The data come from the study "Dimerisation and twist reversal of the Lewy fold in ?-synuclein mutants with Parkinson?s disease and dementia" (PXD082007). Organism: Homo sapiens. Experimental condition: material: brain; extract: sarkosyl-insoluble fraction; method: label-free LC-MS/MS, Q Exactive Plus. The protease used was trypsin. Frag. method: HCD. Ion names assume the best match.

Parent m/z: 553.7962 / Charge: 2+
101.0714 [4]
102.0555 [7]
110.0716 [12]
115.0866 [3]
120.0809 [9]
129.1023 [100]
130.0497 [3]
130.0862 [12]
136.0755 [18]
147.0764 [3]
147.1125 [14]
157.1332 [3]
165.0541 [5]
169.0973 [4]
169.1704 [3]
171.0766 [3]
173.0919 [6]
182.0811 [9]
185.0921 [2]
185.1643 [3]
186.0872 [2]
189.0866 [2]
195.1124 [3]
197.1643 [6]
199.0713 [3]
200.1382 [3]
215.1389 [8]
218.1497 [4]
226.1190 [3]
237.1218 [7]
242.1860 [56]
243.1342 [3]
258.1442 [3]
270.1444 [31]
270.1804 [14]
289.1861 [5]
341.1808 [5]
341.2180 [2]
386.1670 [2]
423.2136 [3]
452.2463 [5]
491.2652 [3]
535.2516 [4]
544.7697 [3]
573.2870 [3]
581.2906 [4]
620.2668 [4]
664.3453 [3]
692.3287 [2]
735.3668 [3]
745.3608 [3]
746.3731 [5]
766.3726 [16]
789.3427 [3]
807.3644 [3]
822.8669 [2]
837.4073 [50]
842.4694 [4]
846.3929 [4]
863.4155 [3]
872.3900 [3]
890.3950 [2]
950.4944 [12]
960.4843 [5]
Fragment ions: y_1-H2O (129.1023), y_1-NH3 (130.0862), Y immonium (136.0755), y_1 (147.1125), a_2 (237.1218), y_5 (573.2870), b_6 (746.3731), y_7 (842.4694), b_8 (960.4843)
ID: TYLRPDVDK 90%
PTMs: none
Error: +1.0 ppm
Intensity explained: 31%
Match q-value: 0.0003
Residues whose order the peaks leave open: T1-Y2, L3-R4, P5-D6, V7-D8